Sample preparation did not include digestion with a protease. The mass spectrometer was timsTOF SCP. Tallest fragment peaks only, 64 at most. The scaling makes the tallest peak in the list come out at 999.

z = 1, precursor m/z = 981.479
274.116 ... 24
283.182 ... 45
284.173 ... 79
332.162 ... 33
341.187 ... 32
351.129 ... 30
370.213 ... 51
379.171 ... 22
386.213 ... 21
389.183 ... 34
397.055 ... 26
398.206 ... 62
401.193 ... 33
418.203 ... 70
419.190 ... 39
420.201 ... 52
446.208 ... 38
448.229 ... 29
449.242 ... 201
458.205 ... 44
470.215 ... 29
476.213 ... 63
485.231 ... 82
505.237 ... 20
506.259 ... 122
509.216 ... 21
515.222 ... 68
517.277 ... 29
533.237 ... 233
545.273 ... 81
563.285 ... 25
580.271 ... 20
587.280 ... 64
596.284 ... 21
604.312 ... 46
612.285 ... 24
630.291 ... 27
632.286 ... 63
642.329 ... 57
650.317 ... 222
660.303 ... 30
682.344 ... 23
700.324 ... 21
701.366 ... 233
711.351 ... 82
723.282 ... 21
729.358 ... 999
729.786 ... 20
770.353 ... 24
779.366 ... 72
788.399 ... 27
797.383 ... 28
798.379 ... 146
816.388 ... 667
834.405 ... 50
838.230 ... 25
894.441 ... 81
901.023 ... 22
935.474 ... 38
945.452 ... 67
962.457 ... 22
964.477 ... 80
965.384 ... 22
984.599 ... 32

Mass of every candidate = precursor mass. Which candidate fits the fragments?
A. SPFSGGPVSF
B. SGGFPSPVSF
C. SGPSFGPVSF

The answer is A, SPFSGGPVSF. Count of matched b and y ions: 13 for A, 7 for B and 8 for C.

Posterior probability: 0.99
Fragment assignments: y4 = 449.242 | y5 = 506.259 | y6 = 563.285 | y7 = 650.317 | y8 = 797.383 | y9 = 894.441 | b3 = 332.162 | b4 = 419.190 | b5 = 476.213 | b6 = 533.237 | b7 = 630.291 | b8 = 729.358 | b9 = 816.388 | y6-H2O = 545.273 | y8-H2O = 779.366 | b5-H2O = 458.205 | b6-H2O = 515.222 | b7-H2O = 612.285 | b8-H2O = 711.351 | b9-H2O = 798.379 | a6 = 505.237 | a8 = 701.366 | a9 = 788.399 | internal-GPVS = 341.187 | internal-PFSG = 389.183 | internal-PFSGG = 446.208